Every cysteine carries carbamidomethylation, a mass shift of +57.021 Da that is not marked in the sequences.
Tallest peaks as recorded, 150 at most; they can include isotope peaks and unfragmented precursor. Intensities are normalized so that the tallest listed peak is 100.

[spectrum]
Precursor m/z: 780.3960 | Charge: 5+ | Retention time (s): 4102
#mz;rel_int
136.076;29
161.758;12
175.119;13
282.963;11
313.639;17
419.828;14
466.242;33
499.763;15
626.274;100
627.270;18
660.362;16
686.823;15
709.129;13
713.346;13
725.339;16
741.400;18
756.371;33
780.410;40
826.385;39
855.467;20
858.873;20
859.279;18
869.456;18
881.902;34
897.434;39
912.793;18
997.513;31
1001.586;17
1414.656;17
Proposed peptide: IPREEMLQMQDIVLNEVKKVDSEYIATVCGSFR (90%)
Mods: only the fixed ones | Formula: C169H277N45O54S3 | Mass error: -1.0 ppm | Share of listed intensity explained: 55% | Protein match: DNA polymerase beta (POLB, P06746) | Residues: 150-182 | Residues the ladder does not order: I1-M6, M9-I25, G30-F32
Annotated peaks:
ion	m/z
y1+	175.119
y4+	466.242
y5+	626.274
y5++	313.639
y6+	725.339
y7+	826.385
y8+	897.434
b6+	756.371
b7+	869.456
b8+	997.513
y12-NH3++	686.823
immonium Y	136.076

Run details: Sampled organism(s): Homo sapiens. The sample: strain: HAP1; material: cells; genotype: ADO knockout, transfected with JUNB-FLAG plasmid; health: chronic myelogenous leukemia derived cell line; treatment: non-targeting control siRNA; dose: 25 nM siRNA; medium: IMDM; extract: JUNB-FLAG immunoprecipitation (Flag-Trap), Arg-C digest. Setup: Orbitrap Eclipse, HCD.